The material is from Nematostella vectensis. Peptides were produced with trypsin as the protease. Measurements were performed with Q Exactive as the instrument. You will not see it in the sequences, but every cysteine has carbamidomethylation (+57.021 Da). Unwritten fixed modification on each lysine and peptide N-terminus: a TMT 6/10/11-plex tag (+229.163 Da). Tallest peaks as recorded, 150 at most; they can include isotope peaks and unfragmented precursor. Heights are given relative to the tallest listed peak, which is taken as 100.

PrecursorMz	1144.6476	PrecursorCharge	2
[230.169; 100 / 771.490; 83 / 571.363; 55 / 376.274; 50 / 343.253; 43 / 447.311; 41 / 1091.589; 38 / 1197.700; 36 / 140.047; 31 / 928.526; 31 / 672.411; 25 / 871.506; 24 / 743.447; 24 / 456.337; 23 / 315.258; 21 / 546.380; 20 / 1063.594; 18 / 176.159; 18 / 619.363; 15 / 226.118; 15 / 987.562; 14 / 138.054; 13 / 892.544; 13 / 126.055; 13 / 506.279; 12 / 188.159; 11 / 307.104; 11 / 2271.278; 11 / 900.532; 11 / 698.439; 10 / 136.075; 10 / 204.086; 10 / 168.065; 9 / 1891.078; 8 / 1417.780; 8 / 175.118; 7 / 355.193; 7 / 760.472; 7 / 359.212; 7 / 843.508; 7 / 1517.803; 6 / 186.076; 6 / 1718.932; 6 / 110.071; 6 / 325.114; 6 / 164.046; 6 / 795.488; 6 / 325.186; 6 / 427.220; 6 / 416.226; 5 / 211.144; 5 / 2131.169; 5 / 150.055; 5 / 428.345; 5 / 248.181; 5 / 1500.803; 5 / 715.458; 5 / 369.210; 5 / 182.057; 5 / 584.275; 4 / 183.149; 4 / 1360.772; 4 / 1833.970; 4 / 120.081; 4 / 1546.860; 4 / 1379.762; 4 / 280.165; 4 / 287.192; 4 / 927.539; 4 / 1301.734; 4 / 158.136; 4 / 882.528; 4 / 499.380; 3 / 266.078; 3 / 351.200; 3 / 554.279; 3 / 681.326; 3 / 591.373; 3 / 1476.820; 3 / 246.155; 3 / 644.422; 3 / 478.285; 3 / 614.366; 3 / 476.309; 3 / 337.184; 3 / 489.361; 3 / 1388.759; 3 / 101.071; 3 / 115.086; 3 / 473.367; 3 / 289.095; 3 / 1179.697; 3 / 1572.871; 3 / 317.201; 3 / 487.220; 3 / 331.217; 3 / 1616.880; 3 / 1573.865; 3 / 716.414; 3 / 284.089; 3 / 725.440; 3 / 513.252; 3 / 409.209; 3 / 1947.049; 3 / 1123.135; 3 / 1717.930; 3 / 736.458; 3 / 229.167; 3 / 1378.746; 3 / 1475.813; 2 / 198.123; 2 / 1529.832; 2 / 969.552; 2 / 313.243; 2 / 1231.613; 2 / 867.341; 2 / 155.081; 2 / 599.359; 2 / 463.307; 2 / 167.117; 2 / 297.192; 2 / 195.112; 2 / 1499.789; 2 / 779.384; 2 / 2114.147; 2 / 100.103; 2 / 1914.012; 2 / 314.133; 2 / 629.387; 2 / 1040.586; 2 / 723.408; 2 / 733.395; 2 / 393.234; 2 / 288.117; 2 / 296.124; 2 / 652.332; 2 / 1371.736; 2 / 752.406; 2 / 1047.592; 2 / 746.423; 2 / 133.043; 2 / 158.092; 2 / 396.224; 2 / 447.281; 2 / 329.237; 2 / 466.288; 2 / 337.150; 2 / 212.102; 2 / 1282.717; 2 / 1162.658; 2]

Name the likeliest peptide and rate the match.
#1 LIDTAQGYPLSEPQVAK (0.99)

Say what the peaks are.
m/z 376.274: y1
m/z 447.311: y2
m/z 546.380: y3
m/z 771.490: y5
m/z 900.532: y6
m/z 987.562: y7
m/z 1197.700: y9
m/z 599.359: y9++
m/z 1360.772: y10
m/z 1417.780: y11
m/z 1616.880: y13
m/z 1717.930: y14
m/z 343.253: b1
m/z 456.337: b2
m/z 571.363: b3
m/z 672.411: b4
m/z 743.447: b5
m/z 871.506: b6
m/z 928.526: b7
m/z 1091.589: b8
m/z 1301.734: b10
m/z 1388.759: b11
m/z 1517.803: b12
m/z 882.528: y6-H2O
m/z 969.552: y7-H2O
m/z 1179.697: y9-H2O
m/z 725.440: b5-H2O
m/z 1371.736: b11-NH3
m/z 1499.789: b12-H2O
m/z 315.258: a1
m/z 428.345: a2
m/z 843.508: a6
m/z 1063.594: a8
m/z 183.149: int. PL-CO
m/z 198.123: int. PQ-CO
m/z 211.144: int. PL
m/z 226.118: int. PQ
m/z 288.117: int. DTA
m/z 296.124: int. SEP-H2O
m/z 314.133: int. SEP
m/z 325.186: int. PQV
m/z 396.224: int. PQVA
m/z 427.220: int. PLSE
m/z 652.332: int. PLSEPQ
m/z 101.071: imm Q
m/z 136.075: imm Y
m/z 230.169: whole tag